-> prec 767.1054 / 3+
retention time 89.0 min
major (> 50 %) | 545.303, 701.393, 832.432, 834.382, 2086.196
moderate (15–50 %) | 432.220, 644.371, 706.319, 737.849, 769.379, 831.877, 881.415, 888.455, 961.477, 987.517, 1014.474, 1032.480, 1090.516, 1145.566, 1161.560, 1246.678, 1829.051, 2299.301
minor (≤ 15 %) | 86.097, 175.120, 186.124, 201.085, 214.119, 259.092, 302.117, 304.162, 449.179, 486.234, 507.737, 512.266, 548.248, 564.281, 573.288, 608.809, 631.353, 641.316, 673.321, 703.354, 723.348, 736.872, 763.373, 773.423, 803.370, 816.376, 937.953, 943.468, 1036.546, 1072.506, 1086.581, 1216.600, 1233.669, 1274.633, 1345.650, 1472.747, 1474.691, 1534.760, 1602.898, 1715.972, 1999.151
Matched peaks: [(86.10, "immonium L/I"), (186.12, "a2"), (214.12, "b2"), (644.37, "y6"), (1036.55, "y10"), (1246.68, "y12"), (1602.90, "y15"), (1715.97, "y16"), (1829.05, "y17"), (1999.15, "y19"), (2086.20, "y20"), (2299.30, "p")]
Hits:
1. NVSGIILLDKPIGFTSNAALQK: 65%
2. NVSGIILLDKPLGFTSNAALQK: 25%
The sequence fits with Ile and with Leu.

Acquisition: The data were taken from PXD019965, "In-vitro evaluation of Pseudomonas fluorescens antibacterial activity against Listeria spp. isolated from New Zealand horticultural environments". The material is from Pseudomonas fluorescens. Sample conditions: material: cells; medium: BHI broth; time: 24 h growth; extract: whole-cell lysate, tryptic digest. Digestion protease: trypsin. Acquired on TripleTOF 6600.